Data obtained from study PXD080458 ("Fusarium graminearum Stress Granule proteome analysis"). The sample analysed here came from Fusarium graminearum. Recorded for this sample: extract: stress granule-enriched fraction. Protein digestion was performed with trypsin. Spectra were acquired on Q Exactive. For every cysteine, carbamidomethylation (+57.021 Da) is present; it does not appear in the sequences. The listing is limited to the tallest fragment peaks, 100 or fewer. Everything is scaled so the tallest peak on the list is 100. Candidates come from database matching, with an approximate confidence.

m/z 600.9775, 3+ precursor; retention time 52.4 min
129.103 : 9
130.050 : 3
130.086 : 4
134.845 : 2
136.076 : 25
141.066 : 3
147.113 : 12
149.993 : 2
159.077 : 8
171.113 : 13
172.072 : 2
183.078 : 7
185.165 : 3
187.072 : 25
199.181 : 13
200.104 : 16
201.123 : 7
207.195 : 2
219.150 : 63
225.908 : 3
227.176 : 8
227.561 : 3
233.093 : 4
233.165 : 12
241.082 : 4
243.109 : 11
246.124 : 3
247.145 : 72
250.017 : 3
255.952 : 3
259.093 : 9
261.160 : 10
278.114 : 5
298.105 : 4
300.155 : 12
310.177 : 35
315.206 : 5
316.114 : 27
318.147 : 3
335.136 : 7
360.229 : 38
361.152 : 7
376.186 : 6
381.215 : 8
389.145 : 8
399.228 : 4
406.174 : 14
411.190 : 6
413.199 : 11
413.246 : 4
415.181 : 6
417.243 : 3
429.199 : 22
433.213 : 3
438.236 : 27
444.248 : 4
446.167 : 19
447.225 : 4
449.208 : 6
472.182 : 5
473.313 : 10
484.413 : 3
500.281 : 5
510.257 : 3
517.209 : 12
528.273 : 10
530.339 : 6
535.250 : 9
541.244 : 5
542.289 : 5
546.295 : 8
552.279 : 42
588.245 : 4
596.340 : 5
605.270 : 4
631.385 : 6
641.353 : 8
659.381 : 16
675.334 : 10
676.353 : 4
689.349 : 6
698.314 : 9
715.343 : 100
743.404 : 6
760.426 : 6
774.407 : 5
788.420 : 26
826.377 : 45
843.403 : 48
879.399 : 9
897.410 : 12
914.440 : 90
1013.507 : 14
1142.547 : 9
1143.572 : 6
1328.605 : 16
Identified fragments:
- 147.113: y1+
- 310.177: y2+
- 381.215: y3+
- 438.236: y4+
- 552.279: y5+
- 715.343: y6+
- 843.403: y7+
- 914.440: y8+
- 1013.507: y9+
- 1142.547: y10+
- 1328.605: y12+
- 247.145: b2+
- 360.229: b3+
- 473.313: b4+
- 530.339: b5+
- 659.381: b6+
- 788.420: b7+
- 129.103: y1-H2O+
- 130.086: y1-NH3+
- 535.250: y5-NH3+
- 698.314: y6-NH3+
- 826.377: y7-NH3+
- 897.410: y8-NH3+
- 449.208: y8-NH3++
- 219.150: a2+
- 631.385: a6+
- 760.426: a7+
- 159.077: internal GE-CO
- 171.113: internal LG
- 172.072: internal NG
- 187.072: internal GE
- 199.181: internal IL-CO
- 200.104: internal AQ
- 227.176: internal IL
- 233.165: internal FI-CO
- 241.082: internal EE-H2O
- 243.109: internal NGA
- 259.093: internal EE
- 261.160: internal FI
- 278.114: internal YN
- 298.105: internal GEE-H2O
- 300.155: internal LGE
- 316.114: internal GEE
- 335.136: internal YNG
- 406.174: internal QYN
- 415.181: internal GEEV
- 429.199: internal LGEE
- 136.076: imm(Y)
Interpretation: VFILGEEVAQYNGAYK
Conf.: 99%
Modifications: none; Elemental formula: C84H125N19O25; Calculated mass: 1799.9094 Da; Error: +0.7 ppm; Matched intensity: 79%; Neutral mass: 1799.911 Da; Stretches of unproven order: V1-F2